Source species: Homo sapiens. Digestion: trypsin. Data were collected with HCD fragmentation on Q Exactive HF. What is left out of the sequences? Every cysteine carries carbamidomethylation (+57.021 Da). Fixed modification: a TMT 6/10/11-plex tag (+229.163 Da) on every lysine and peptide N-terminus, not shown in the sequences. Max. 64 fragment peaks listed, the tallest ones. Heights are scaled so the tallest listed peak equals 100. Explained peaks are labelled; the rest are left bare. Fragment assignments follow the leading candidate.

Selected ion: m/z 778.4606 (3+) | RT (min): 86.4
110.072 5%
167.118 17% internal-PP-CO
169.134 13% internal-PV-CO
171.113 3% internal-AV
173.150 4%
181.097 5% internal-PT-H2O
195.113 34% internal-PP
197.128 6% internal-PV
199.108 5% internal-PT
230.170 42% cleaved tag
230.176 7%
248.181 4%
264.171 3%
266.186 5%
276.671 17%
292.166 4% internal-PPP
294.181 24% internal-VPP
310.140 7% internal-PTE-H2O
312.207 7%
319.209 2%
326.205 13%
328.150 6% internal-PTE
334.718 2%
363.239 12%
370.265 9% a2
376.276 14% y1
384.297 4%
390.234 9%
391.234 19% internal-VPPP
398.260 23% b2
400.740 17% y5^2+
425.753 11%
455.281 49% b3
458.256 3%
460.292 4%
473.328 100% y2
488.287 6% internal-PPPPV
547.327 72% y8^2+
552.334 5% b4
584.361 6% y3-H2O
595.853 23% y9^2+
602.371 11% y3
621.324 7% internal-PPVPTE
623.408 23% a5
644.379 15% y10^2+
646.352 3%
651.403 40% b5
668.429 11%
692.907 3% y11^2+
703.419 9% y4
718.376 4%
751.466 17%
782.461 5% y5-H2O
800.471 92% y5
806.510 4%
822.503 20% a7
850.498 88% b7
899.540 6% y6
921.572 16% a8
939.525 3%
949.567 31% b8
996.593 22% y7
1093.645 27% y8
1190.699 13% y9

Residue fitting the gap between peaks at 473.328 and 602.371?
Gap of 129.043 observed, consistent with residue mass 129.043 for glutamate (E).

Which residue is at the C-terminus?
K (lysine).

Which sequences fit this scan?
PAGPVQAVPPPPPVPTEPK
Match confidence: 0.99

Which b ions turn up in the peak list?
b2, b3, b4, b5, b7 and b8.